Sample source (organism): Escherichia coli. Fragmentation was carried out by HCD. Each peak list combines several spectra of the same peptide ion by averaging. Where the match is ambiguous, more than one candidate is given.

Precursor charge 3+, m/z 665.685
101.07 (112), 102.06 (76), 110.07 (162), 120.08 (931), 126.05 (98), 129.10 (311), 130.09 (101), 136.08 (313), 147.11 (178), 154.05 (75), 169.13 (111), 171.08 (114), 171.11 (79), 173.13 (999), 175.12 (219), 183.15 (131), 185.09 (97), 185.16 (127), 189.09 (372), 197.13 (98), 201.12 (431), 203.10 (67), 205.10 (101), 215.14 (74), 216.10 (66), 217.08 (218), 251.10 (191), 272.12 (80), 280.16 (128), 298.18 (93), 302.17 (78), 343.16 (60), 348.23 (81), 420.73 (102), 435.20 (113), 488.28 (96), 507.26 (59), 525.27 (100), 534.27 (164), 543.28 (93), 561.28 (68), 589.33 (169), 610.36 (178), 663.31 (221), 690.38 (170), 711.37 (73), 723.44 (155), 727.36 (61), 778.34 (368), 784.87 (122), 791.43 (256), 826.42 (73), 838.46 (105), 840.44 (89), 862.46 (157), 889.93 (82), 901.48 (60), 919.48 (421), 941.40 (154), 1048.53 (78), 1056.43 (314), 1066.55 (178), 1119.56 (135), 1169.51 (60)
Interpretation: TVTTSAPVTAFGATTTNNIK
Confidence in the match: 0.99
Chemical formula: C86H143N23O31; Monoisotopic mass: 1994.0320 Da; Intensity explained: 57%; Bond coverage: 11 of 19; Protein: Flagellin (fliC, P04949); Location: 180-199; Organism: Escherichia coli
Interpreted peaks:
101.07 112 unknown
102.06 76 unknown
110.07 162 unknown
120.08 931 imm(F)
126.05 98 unknown
129.10 311 y1-18
130.09 101 y1-17
136.08 313 unknown
147.11 178 y1
154.05 75 unknown
169.13 111 int. PV-28
171.08 114 int. TS-18
171.11 79 unknown
173.13 999 a2
175.12 219 unknown
183.15 131 unknown
185.09 97 int. TT-18
185.16 127 unknown
189.09 372 int. TS
197.13 98 int. PV
201.12 431 b2
203.10 67 int. TT
205.10 101 int. FG
215.14 74 unknown
216.10 66 int. TN
217.08 218 unknown
251.10 191 unknown
272.12 80 unknown
280.16 128 int. PVT-18
298.18 93 int. PVT
302.17 78 b3
343.16 60 unknown
348.23 81 unknown
420.73 102 unknown
435.20 113 unknown
488.28 96 y4
507.26 59 unknown
525.27 100 y10-17^2
534.27 164 unknown
543.28 93 b6-18
561.28 68 b6
589.33 169 y5
610.36 178 unknown
663.31 221 unknown
690.38 170 y6
711.37 73 unknown
723.44 155 unknown
727.36 61 unknown
778.34 368 unknown
784.87 122 unknown
791.43 256 y7
826.42 73 unknown
838.46 105 unknown
840.44 89 b9-18
862.46 157 y8
889.93 82 unknown
901.48 60 y9-18
919.48 421 y9
941.40 154 unknown
1048.53 78 unknown
1056.43 314 unknown
1066.55 178 y10
1119.56 135 unknown
1169.51 60 unknown